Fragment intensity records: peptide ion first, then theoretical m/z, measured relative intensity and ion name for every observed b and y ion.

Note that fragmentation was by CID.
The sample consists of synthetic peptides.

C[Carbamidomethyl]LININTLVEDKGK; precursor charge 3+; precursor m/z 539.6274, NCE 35
204.134/2 (y2)
274.122/16 (b2)
332.229/8 (y3)
338.187/4 (y6(2+))
387.206/9 (b3)
394.729/4 (y7(2+))
445.253/4 (y8(2+))
447.256/5 (y4)
501.249/5 (b4)
502.275/8 (y9(2+))
558.817/8 (y10(2+))
576.299/16 (y5)
614.333/4 (b5)
615.838/61 (y11(2+))
672.380/100 (y12(2+))
675.367/31 (y6)
728.376/9 (b6)
735.885/2 (b13(2+))
788.451/6 (y7)
829.424/6 (b7)
889.499/4 (y8)
942.508/3 (b8)
1003.542/2 (y9)

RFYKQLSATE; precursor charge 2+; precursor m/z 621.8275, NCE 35
249.108/21 (y2)
304.177/6 (b2)
320.145/3 (y3)
362.200/1 (b5(2+))
388.711/19 (y7(2+))
407.177/9 (y4)
418.742/9 (b6(2+))
462.259/4 (b7(2+))
467.240/32 (b3)
470.243/9 (y8(2+))
497.777/21 (b8(2+))
520.261/10 (y5)
548.301/100 (b9(2+))
595.335/46 (b4)
648.320/4 (y6)
723.394/28 (b5)
776.415/3 (y7)
836.478/53 (b6)
923.510/19 (b7)
939.478/6 (y8)
994.547/32 (b8)
1086.547/4 (y9)
1095.595/6 (b9)

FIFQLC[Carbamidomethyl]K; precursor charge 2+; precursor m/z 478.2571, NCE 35
147.113/2 (y1)
261.160/30 (b2)
307.143/5 (y2)
348.181/6 (y5(2+))
408.228/4 (b3)
420.228/8 (y3)
536.287/2 (b4)
548.286/11 (y4)
649.371/3 (b5)
695.354/100 (y5)
809.401/5 (b6)

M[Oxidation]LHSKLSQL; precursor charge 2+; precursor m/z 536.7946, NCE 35
243.112/6 (b4(2+))
260.160/9 (y2)
261.127/10 (b2)
294.689/2 (y5(2+))
347.193/6 (y3)
363.702/3 (b6(2+))
398.186/46 (b3)
407.218/100 (b7(2+))
460.277/5 (y4)
463.277/66 (y8(2+))
471.247/36 (b8(2+))
485.218/7 (b4)
588.372/8 (y5)
613.313/9 (b5)
675.404/38 (y6)
726.397/15 (b6)
812.462/49 (y7)
813.429/31 (b7)
925.547/3 (y8)
941.487/2 (b8)

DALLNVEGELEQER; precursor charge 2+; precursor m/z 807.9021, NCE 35
300.155/16 (b3)
304.162/7 (y2)
413.239/10 (b4)
432.220/21 (y3)
495.230/1 (y8(2+))
527.282/8 (b5)
544.765/3 (y9(2+))
561.263/33 (y4)
601.786/1 (y10(2+))
626.351/34 (b6)
658.328/24 (y11(2+))
674.347/33 (y5)
714.870/11 (y12(2+))
750.389/3 (y13(2+))
755.393/25 (b7)
860.411/73 (y7)
941.457/16 (b9)
989.453/100 (y8)
1054.542/20 (b10)
1088.522/32 (y9)
1183.584/17 (b11)
1202.565/54 (y10)
1311.643/8 (b12)
1315.649/10 (y11)
1440.685/8 (b13)

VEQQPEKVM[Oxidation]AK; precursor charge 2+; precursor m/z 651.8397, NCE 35
229.118/6 (b2)
357.177/11 (b3)
365.185/9 (y3)
464.254/11 (y4)
485.235/14 (b4)
537.784/40 (y9(2+))
592.349/11 (y5)
602.306/17 (y10(2+))
711.331/6 (b6)
818.444/100 (y7)
938.494/11 (b8)
946.503/11 (y8)
1074.561/3 (y9)
1085.530/9 (b9)
1156.567/6 (b10)

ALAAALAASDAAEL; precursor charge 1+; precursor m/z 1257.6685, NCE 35
398.240/2 (b5)
511.324/3 (b6)
582.361/8 (b7)
653.398/18 (b8)
740.430/6 (b9)
747.352/2 (y8)
855.457/22 (b10)
926.494/49 (b11)
997.531/57 (b12)
1126.574/100 (b13)

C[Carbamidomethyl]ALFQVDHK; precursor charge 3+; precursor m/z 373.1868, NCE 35
142.589/5 (y2(2+))
147.113/13 (y1)
200.103/4 (y3(2+))
232.075/21 (b2)
249.637/12 (y4(2+))
284.172/21 (y2)
313.666/6 (y5(2+))
345.159/41 (b3)
387.201/36 (y6(2+))
399.199/41 (y3)
443.743/100 (y7(2+))
479.261/47 (y8(2+))
486.224/15 (b8(2+))
492.228/28 (b4)
498.267/59 (y4)
620.286/19 (b5)
626.326/9 (y5)
834.381/3 (b7)

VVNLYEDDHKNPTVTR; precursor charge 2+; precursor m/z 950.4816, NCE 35
276.167/4 (y2)
313.187/10 (b3)
375.235/4 (y3)
426.271/11 (b4)
476.283/7 (y4)
476.770/8 (y8(2+))
543.249/4 (b9(2+))
573.336/96 (y5)
589.334/12 (b5)
591.797/5 (y10(2+))
656.318/6 (y11(2+))
664.318/2 (b11(2+))
687.378/100 (y6)
718.377/6 (b6)
737.850/15 (y12(2+))
794.392/18 (y13(2+))
812.902/1 (b14(2+))
815.473/42 (y7)
833.404/17 (b7)
851.413/43 (y14(2+))
863.426/3 (b15(2+))
900.947/5 (y15(2+))
952.532/8 (y8)
1067.559/58 (y9)
1085.490/30 (b9)
1182.586/43 (y10)
1213.585/64 (b10)
1311.629/45 (y11)
1327.628/22 (b11)
1424.680/4 (b12)
1474.692/24 (y12)
1525.728/4 (b13)
1587.776/3 (y13)
1624.797/5 (b14)
1701.819/4 (y14)
1725.844/5 (b15)

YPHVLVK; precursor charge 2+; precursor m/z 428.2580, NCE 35
147.113/3 (y1)
261.123/7 (b2)
298.200/100 (y5(2+))
346.726/19 (y6(2+))
359.265/2 (y3)
398.182/1 (b3)
458.334/3 (y4)
595.393/14 (y5)
610.335/1 (b5)
692.445/5 (y6)
709.403/6 (b6)

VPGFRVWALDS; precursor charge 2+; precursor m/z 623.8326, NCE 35
221.077/5 (y2)
334.161/2 (y3)
401.218/1 (b4)
405.198/3 (y4)
421.737/1 (b7(2+))
457.256/5 (b8(2+))
513.798/18 (b9(2+))
557.319/6 (b5)
571.311/100 (b10(2+))
574.298/48 (y10(2+))
591.277/5 (y5)
656.388/6 (b6)
690.346/1 (y6)
842.467/17 (b7)
846.447/3 (y7)
913.504/16 (b8)
1026.588/19 (b9)
1050.537/10 (y9)
1141.615/1 (b10)
1147.589/3 (y10)

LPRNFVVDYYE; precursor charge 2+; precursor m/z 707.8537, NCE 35
311.124/48 (y2)
367.245/4 (b3)
471.264/14 (b8(2+))
474.187/19 (y3)
481.288/3 (b4)
552.795/45 (b9(2+))
589.214/23 (y4)
602.785/6 (y9(2+))
628.357/13 (b5)
634.327/96 (b10(2+))
651.312/13 (y10(2+))
688.282/23 (y5)
727.425/39 (b6)
787.351/4 (y6)
826.493/84 (b7)
934.419/7 (y7)
941.520/58 (b8)
1048.462/3 (y8)
1104.584/100 (b9)
1204.563/2 (y9)
1267.647/12 (b10)